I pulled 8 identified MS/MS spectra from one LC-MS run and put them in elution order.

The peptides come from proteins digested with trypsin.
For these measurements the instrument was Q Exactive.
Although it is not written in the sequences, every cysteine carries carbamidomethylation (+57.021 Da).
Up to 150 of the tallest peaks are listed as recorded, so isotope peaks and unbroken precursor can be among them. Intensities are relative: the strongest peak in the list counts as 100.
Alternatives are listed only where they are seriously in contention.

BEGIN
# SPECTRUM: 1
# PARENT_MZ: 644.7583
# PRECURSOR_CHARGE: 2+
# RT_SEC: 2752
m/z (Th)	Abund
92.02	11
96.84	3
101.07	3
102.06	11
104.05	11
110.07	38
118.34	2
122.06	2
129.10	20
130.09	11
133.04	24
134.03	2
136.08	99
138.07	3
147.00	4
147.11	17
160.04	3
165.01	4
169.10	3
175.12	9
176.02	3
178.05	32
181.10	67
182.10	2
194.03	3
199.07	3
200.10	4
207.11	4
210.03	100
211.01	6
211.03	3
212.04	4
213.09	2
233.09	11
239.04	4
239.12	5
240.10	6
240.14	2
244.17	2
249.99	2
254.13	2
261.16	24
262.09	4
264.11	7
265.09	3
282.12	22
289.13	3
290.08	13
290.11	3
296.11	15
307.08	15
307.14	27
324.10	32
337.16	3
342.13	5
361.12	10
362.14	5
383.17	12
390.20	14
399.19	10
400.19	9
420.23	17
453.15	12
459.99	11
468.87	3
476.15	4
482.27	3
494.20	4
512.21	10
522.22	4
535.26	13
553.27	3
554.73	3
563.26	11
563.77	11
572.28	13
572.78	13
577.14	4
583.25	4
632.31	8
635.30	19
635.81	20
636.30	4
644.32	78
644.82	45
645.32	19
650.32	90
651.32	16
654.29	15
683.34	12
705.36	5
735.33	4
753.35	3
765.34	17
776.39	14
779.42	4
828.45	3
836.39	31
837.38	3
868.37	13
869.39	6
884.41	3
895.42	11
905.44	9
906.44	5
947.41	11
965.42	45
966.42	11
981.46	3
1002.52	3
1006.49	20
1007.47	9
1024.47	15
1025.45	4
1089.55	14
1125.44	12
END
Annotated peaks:
102.06,imm E
129.10,y1-H2O
130.09,y1-NH3
133.04,imm C(cam)
136.08,imm Y
147.11,y1
261.16,y3
296.11,a2
324.10,b2
361.12,int. CEA
390.20,y4
453.15,b3
476.15,int. CEAD
535.26,y5-H2O
553.27,y5
554.73,y10-NH3++
632.31,y6-H2O
650.32,y6
651.32,y6 M+1
765.34,y7
836.39,y8
837.38,y8 M+1
947.41,y9-H2O
965.42,y9
1125.44,y10
Proposed peptides:
1) YCEADPYEGGK (prob. 0.99)
Calculated mass: 1287.5078 Da
Mass error: -4.4 ppm
Matched intensity: 36%
Bond coverage: 9 of 10
Order not fixed by the main ion series: none
Probably co-isolated: SGHTEAAVDLCK [z=2] - b3 282.12, y2 307.14, b4 383.17, y3 420.23, b5 512.21, b6 583.25, b7 654.29, y6 705.36, y8 905.44, b10 981.46, y9 1006.49

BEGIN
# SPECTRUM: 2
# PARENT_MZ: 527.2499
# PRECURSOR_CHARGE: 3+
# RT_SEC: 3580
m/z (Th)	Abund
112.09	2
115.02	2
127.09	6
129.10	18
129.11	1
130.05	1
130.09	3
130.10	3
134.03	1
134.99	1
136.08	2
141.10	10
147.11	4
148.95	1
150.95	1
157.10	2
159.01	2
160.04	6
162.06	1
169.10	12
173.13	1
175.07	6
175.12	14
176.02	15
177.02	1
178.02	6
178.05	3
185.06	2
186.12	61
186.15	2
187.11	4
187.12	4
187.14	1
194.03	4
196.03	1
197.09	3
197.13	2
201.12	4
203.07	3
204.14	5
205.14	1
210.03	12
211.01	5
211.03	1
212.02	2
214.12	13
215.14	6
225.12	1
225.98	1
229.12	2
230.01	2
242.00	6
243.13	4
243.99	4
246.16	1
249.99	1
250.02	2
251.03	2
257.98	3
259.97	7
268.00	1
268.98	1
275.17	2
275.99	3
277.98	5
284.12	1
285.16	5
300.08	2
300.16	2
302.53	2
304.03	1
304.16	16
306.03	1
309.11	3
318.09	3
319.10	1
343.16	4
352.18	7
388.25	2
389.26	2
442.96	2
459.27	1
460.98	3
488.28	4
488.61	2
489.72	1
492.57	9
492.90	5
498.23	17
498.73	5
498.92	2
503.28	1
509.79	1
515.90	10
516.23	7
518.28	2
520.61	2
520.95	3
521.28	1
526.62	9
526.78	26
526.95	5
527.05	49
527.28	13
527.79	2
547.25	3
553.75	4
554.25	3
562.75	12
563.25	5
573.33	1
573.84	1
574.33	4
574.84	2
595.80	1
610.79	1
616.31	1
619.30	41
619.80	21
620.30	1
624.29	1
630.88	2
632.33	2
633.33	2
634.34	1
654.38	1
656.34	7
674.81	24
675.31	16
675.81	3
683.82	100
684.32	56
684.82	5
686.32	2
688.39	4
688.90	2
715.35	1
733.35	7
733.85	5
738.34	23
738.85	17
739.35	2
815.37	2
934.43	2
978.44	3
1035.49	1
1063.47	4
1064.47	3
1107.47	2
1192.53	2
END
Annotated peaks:
112.09,imm R-NH3
136.08,imm Y
175.12,y1
186.12,a2
197.09,b2-NH3
201.12,int. VE-CO
214.12,b2
215.14,int. EL-CO
225.12,int. EL-H2O
229.12,int. VE
243.13,int. EL
304.16,y2
343.16,b3
352.18,y5++
489.72,y7-NH3++
498.23,y7++
498.73,y7++ M+1
547.25,y4
553.75,y8-H2O++
554.25,y8-H2O++ M+1
562.75,y8++
563.25,y8++ M+1
610.79,y9-NH3++
619.30,y9++
619.80,y9++ M+1
620.30,y9++ M+2
674.81,y10-H2O++
675.31,y10-H2O++ M+1
675.81,y10-H2O++ M+2
683.82,y10++
684.32,y10++ M+1
684.82,y10++ M+2
686.32,y5-NH3
733.35,y11++
733.85,y11++ M+1
815.37,y6-NH3
978.44,y7-NH3
1107.47,y8-NH3
Proposed peptides:
1) NVELEYERNEER (prob. 0.99)
Calculated mass: 1578.7274 Da
Mass error: +0.3 ppm
Matched intensity: 50%
Bond coverage: 9 of 11
Order not fixed by the main ion series: Y6-E7, N9-E10
Probably co-isolated: DSDIKGVTKEDLAGK [z=3] - y1 147.11, b2 203.07, y2 204.14, y3 275.17, b3 318.09, y5 503.28, y6 632.33

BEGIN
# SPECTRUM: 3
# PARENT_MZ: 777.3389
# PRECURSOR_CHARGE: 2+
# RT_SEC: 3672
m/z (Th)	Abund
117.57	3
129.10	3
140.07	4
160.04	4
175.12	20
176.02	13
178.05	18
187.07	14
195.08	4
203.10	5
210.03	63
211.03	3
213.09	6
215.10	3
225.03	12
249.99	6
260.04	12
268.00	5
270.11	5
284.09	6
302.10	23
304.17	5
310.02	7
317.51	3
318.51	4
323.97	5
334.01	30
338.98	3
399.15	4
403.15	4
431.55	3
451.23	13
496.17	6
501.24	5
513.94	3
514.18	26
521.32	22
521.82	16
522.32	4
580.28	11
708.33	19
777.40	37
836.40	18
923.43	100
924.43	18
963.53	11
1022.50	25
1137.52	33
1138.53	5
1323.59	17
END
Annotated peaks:
175.12,y1
187.07,int. GE
203.10,a2
213.09,b2-H2O
215.10,int. DV
270.11,b3-H2O
284.09,int. GED-H2O
302.10,int. GED
304.17,y2
399.15,b4-H2O
403.15,int. TGED
451.23,y3
514.18,b5-H2O
580.28,y4
708.33,y5
836.40,y6
923.43,y7
924.43,y7 M+1
1022.50,y8
1137.52,y9
1323.59,y11
Proposed peptides:
1) ETGEDVSQQEFER (prob. 0.99)
Calculated mass: 1552.6641 Da
Mass error: -0.6 ppm
Matched intensity: 54%
Bond coverage: 10 of 12
Order not fixed by the main ion series: E1-T2, G3-E4

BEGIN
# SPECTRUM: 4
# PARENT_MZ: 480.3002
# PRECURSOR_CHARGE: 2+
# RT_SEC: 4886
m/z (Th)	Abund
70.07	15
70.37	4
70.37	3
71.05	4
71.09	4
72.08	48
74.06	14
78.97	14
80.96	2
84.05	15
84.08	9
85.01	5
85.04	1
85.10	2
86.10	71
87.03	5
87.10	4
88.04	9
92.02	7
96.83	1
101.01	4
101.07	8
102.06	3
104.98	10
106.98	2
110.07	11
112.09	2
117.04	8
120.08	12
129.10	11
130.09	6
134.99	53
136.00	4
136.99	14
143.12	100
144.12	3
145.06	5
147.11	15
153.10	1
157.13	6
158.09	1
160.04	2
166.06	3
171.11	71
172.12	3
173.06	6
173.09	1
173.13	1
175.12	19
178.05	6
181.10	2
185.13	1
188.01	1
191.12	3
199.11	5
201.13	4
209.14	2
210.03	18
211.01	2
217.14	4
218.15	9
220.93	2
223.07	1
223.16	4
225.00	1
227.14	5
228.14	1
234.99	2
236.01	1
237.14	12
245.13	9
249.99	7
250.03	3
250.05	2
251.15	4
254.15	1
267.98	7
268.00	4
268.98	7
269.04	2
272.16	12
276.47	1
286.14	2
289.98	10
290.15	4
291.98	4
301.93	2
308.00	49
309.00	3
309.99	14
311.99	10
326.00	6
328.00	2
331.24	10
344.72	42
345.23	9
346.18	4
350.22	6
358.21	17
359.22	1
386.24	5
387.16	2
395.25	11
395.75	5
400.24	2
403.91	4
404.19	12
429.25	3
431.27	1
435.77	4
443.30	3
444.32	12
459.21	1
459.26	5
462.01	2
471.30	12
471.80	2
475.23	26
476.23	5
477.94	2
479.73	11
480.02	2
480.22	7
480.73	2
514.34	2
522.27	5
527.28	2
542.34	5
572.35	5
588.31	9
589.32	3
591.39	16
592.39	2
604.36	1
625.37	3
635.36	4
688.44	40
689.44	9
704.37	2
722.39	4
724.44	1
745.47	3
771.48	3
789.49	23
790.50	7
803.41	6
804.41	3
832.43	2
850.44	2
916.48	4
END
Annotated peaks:
70.07,imm P
72.08,imm V
74.06,imm T
84.08,imm K-NH3
86.10,imm L/I
87.10,imm L/I M+1
120.08,imm F
129.10,y1-H2O
130.09,y1-NH3
143.12,a2
144.12,a2 M+1
147.11,y1
153.10,b2-H2O
157.13,int. LA-CO
171.11,b2
172.12,b2 M+1
181.10,int. TP-H2O
185.13,int. LA
199.11,int. TP
201.13,y2-NH3
217.14,int. PF-CO
218.15,y2
245.13,int. PF
254.15,b3-H2O
272.16,b3
331.24,y3
344.72,y6++
345.23,y6++ M+1
346.18,int. TPF
358.21,int. PFL
359.22,int. PFL M+1
386.24,y7-H2O++
395.25,y7++
395.75,y7++ M+1
444.32,y4
459.26,int. TPFL
471.30,p-H2O++
471.80,p-H2O++ M+1
542.34,int. PFLLA
591.39,y5
592.39,y5 M+1
688.44,y6
689.44,y6 M+1
724.44,b7-H2O
771.48,y7-H2O
789.49,y7
Proposed peptides:
1) AVTPFLLAK (prob. 0.99)
Calculated mass: 958.5852 Da
Mass error: +0.7 ppm
Matched intensity: 53%
Bond coverage: 7 of 8
Order not fixed by the main ion series: A1-V2
Probably co-isolated: DGLVHISQLANDR [z=3] - b2 173.06, y1 175.12, b3 286.14, y2 290.15, y3 404.19, y4 475.23, b5 522.27, y5 588.31, b6 635.36, b7 722.39, y7 803.41, b8 850.44

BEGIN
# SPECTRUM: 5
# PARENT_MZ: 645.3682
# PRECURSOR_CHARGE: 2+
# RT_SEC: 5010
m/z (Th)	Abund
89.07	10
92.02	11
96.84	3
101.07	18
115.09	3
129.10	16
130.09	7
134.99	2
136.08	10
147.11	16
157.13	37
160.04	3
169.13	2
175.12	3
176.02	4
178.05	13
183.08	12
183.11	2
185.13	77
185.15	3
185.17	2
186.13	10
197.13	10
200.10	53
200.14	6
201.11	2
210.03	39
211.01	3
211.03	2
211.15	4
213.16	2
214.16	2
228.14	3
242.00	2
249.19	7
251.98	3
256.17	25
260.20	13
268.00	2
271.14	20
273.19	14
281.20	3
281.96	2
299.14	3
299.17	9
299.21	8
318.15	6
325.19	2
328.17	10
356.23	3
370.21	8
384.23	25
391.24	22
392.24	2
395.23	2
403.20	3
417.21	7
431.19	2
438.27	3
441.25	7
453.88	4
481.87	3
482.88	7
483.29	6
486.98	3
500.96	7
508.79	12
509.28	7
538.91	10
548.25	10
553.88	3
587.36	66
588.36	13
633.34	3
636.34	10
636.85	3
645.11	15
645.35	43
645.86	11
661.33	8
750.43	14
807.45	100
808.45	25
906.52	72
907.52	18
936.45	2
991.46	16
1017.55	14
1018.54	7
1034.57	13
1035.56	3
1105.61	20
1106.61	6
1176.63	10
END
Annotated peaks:
101.07,imm Q
129.10,y1-H2O
130.09,y1-NH3
136.08,imm Y
147.11,y1
157.13,a2
169.13,int. PV-CO
185.13,b2
197.13,int. PV
200.10,int. AQ
200.14,int. QV-CO
201.11,int. AQ M+1
228.14,int. QV
256.17,b3
260.20,y2
271.14,int. AAQ
299.17,int. AQV
318.15,int. GYP
328.17,int. PVM
356.23,a4
370.21,int. AAQV
384.23,b4
391.24,y3
392.24,y3 M+1
417.21,int. VGYP
441.25,int. PVML
483.29,b5
587.36,y5
588.36,y5 M+1
750.43,y6
807.45,y7
808.45,y7 M+1
906.52,y8
907.52,y8 M+1
1017.55,y9-NH3
1034.57,y9
1105.61,y10
1106.61,y10 M+1
Proposed peptides:
1) LAAQVGYPVMLK (prob. 0.99)
Calculated mass: 1288.7213 Da
Mass error: +0.4 ppm
Matched intensity: 67%
Bond coverage: 9 of 11
Order not fixed by the main ion series: L1-A2, P8-V9

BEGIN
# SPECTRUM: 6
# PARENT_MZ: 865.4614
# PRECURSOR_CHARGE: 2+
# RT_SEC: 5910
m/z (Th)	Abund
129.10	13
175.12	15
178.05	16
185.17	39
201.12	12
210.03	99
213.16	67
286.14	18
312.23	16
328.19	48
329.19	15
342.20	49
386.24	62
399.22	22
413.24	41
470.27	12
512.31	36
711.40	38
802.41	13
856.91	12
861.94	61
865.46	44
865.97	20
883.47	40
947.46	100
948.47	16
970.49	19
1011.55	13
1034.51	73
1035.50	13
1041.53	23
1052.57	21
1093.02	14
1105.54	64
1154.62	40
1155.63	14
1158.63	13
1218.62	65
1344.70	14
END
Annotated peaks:
175.12,y1
286.14,int. DAV
342.20,b3
399.22,int. LDAV
413.24,b4
512.31,b5
883.47,y9-CH4SO
947.46,y9
948.47,y9 M+1
1034.51,y10
1035.50,y10 M+1
1041.53,y11-CH4SO
1105.54,y11
1154.62,y12-CH4SO
1155.63,y12-CH4SO M+1
1218.62,y12
Proposed peptides:
1) LLDAVLASPEVGAAM[Oxidation]TR (prob. 0.90)
Calculated mass: 1728.9080 Da
Mass error: +0.1 ppm
Matched intensity: 48%
Bond coverage: 7 of 16
Order not fixed by the main ion series: L1-D3, P9-T16

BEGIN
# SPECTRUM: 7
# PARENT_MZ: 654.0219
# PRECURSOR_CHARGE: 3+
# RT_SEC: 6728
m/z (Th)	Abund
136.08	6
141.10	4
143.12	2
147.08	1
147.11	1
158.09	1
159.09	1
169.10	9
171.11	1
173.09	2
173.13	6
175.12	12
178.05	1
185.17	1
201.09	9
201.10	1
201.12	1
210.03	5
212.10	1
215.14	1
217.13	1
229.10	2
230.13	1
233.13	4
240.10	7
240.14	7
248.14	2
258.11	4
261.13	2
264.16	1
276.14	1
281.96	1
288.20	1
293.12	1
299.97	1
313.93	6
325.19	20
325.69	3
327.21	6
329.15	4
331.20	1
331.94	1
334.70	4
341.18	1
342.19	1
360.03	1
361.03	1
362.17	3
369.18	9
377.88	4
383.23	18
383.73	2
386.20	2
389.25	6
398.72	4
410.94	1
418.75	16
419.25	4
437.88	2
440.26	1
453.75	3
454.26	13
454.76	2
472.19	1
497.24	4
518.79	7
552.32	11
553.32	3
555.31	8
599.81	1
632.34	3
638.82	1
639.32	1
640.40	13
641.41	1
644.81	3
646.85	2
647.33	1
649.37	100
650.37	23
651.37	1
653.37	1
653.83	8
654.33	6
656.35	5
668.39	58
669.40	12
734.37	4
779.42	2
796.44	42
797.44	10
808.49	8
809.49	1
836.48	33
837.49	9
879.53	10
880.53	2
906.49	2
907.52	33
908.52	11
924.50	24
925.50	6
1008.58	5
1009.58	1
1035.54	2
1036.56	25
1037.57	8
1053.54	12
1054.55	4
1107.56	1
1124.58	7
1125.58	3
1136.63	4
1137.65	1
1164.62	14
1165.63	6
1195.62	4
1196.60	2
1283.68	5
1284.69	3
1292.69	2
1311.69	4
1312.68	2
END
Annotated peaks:
136.08,imm Y
141.10,int. PA-CO
143.12,a2
158.09,y1-NH3
169.10,int. PA
171.11,b2
173.09,int. AE-CO
175.12,y1
201.09,int. AE
201.10,int. PM-CO
215.14,int. TL
229.10,int. PM
233.13,int. PY-CO
240.10,int. EQ-H2O
240.14,int. PAA
248.14,int. QF-CO
258.11,int. EQ
261.13,int. PY
276.14,int. QF
288.20,y2
325.19,y5++
325.69,y5++ M+1
327.21,b3
329.15,int. AEQ
334.70,b6++
342.19,int. PML
362.17,int. PYT
369.18,int. PAAE
383.23,b7++
383.73,b7++ M+1
389.25,y3
398.72,y6++
418.75,b8++
419.25,b8++ M+1
453.75,y7-H2O++
454.26,b9++
497.24,int. PAAEQ
518.79,b10++
552.32,y4
553.32,y4 M+1
555.31,b5
632.34,y5-NH3
640.40,a6
641.41,a6 M+1
649.37,y5
650.37,y5 M+1
651.37,y5 M+2
656.35,b12++
668.39,b6
669.40,b6 M+1
796.44,y6
797.44,y6 M+1
808.49,a8
809.49,a8 M+1
836.48,b8
837.49,b8 M+1
906.49,y7-H2O
907.52,b9
908.52,b9 M+1
924.50,y7
925.50,y7 M+1
1008.58,a10
1009.58,a10 M+1
1035.54,y8-H2O
1036.56,b10
1037.57,b10 M+1
1053.54,y8
1054.55,y8 M+1
1107.56,y9-NH3
1124.58,y9
1125.58,y9 M+1
1136.63,a11
1164.62,b11
1165.63,b11 M+1
1195.62,y10
1311.69,b12
Proposed peptides:
1) AVRPMLPAAEQFPYTLR (prob. 0.99)
Calculated mass: 1959.0400 Da
Mass error: +2.0 ppm
Matched intensity: 87%
Bond coverage: 14 of 16
Order not fixed by the main ion series: A1-V2, P4-M5

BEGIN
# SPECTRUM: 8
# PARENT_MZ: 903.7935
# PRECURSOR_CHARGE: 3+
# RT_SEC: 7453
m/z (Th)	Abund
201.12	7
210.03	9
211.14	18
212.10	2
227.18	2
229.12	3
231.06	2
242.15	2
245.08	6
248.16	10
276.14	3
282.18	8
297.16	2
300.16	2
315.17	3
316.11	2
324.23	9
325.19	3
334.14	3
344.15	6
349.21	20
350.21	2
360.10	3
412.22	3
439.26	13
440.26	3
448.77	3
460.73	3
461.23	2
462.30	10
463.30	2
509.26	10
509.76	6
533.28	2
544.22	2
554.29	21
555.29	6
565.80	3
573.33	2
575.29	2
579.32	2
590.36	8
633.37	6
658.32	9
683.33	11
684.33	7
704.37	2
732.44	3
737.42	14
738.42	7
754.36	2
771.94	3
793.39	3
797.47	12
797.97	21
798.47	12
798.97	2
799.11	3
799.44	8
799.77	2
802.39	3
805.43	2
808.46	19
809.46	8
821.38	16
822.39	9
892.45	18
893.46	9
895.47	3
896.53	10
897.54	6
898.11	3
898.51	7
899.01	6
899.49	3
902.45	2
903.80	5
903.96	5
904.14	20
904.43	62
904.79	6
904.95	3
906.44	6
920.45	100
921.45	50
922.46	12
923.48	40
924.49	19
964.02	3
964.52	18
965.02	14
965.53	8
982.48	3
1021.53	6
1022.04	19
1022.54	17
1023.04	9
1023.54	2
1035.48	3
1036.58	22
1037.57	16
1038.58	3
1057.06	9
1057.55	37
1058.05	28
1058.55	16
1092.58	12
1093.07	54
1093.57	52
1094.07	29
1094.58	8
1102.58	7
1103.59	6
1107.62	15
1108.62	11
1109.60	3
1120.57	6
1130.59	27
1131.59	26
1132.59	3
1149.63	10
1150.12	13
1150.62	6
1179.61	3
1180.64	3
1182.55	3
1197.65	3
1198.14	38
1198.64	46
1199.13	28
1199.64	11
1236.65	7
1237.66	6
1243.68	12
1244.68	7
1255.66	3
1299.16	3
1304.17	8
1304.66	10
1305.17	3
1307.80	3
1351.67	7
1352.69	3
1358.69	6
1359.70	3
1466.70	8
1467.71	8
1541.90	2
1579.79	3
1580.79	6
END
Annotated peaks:
201.12,int. VE-CO
211.14,int. PI
227.18,int. IL
229.12,int. VE
231.06,int. DD
242.15,int. QL
245.08,int. DE
248.16,y2
276.14,int. FQ
300.16,int. ALD
316.11,int. DEA
324.23,int. PIL
334.14,int. DAF
344.15,int. LDD
349.21,y3
350.21,y3 M+1
360.10,int. DDE
439.26,int. PILD
440.26,int. PILD M+1
460.73,b8++
461.23,b8++ M+1
462.30,y4
463.30,y4 M+1
509.26,b9++
509.76,b9++ M+1
554.29,int. PILDD
555.29,int. PILDD M+1
565.80,b10++
573.33,y5-NH3
590.36,y5
658.32,b6
683.33,int. PILDDE
684.33,int. PILDDE M+1
737.42,y6
738.42,y6 M+1
793.39,a7
808.46,y7
809.46,y7 M+1
821.38,b7
822.39,b7 M+1
892.45,a8
893.46,a8 M+1
895.47,y16++
903.80,p+++
920.45,b8
921.45,b8 M+1
922.46,b8 M+2
923.48,y8
924.49,y8 M+1
1036.58,y9
1037.57,y9 M+1
1038.58,y9 M+2
1107.62,y10
1108.62,y10 M+1
1130.59,b10
1131.59,b10 M+1
1132.59,b10 M+2
1236.65,y11
1243.68,b11
1244.68,b11 M+1
1351.67,y12
1358.69,b12
1359.70,b12 M+1
1466.70,y13
1467.71,y13 M+1
1579.79,y14
Proposed peptides:
1) DTGRVEYVPILDDEALDAFQLTTK (prob. 0.99)
Calculated mass: 2708.3545 Da
Mass error: +1.5 ppm
Matched intensity: 46%
Bond coverage: 17 of 23
Order not fixed by the main ion series: D1-E6, T23-K24